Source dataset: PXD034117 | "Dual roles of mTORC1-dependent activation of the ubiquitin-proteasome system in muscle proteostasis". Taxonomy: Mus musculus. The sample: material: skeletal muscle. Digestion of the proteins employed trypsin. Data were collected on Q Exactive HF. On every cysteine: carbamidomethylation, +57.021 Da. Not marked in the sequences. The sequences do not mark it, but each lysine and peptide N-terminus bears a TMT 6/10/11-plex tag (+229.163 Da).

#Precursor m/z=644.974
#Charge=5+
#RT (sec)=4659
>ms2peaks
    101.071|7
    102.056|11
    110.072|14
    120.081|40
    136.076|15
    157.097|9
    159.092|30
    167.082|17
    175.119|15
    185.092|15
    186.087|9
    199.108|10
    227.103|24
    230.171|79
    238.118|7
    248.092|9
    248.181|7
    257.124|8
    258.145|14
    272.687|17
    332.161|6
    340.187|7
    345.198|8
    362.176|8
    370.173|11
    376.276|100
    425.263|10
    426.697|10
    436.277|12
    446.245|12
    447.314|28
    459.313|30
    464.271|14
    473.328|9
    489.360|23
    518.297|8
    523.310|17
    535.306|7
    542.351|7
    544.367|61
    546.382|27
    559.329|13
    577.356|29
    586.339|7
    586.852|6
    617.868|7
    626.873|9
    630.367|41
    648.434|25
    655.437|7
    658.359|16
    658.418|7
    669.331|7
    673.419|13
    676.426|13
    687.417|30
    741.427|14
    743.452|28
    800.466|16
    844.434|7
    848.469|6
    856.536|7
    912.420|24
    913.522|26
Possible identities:
1) DTIALLCKPEPELNAAIPSANPAK (99%)
PTMs: only the fixed ones; Formula: C135[13C]12H245N32[15N]3O42S; Calculated monoisotopic mass: 3219.8146 Da; Backbone bonds with an ion: 11 of 23; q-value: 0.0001; Source protein: Programmed cell death 6-interacting protein (Pdcd6ip, Q9WU78); Residues: 518-541; Organism: Mus musculus; Observed mass: 3219.834 Da; Order not shown by the fragments: C7-K8, P9-E10, P11-N21
Marked peaks:
102.056	Imm-E
230.171	intact tag
257.124	int(NAA)
272.687	y3^2+
340.187	int(PEL)
345.198	b1
370.173	int(PSAN)
376.276	y1
446.245	b2
447.314	y2
544.367	y3
559.329	b3
630.367	b4
687.417	b8^2+
743.452	b5
800.466	b10^2+
856.536	b6